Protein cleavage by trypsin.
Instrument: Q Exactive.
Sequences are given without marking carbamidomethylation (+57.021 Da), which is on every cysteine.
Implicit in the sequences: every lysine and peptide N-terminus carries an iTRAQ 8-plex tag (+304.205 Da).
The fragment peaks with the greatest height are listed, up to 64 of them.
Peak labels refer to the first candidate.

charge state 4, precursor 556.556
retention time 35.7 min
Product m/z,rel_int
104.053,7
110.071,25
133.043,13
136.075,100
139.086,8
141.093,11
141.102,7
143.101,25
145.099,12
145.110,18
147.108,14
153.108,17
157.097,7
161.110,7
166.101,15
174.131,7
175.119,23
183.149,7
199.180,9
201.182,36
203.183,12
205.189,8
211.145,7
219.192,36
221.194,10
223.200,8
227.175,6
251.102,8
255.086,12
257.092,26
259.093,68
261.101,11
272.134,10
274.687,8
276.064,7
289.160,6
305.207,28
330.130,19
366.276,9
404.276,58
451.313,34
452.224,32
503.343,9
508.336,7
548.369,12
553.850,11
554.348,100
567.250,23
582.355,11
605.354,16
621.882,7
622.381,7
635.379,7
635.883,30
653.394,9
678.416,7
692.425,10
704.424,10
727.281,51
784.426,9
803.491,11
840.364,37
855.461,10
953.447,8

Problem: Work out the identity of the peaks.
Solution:
133.043,C(cam) immonium
136.075,Y immonium
157.097,int VG
175.119,y1
199.180,int LL-CO
227.175,int LL
272.134,y2-NH3
276.064,int CD
289.160,y2
404.276,b1
452.224,y3
503.343,b2
554.348,b5^2
567.250,y4
605.354,int GKD
635.883,b6^2
692.425,b7^2
704.424,int VGKD
727.281,y5
840.364,y6
953.447,y7

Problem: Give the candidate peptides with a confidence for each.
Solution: {"VVGKDYLLCDYNR": 0.99}

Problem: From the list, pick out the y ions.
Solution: y1, y2, y3, y4, y5, y6 and y7.

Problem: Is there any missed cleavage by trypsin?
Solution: The missed-cleavage count is 1, with no cut after K4.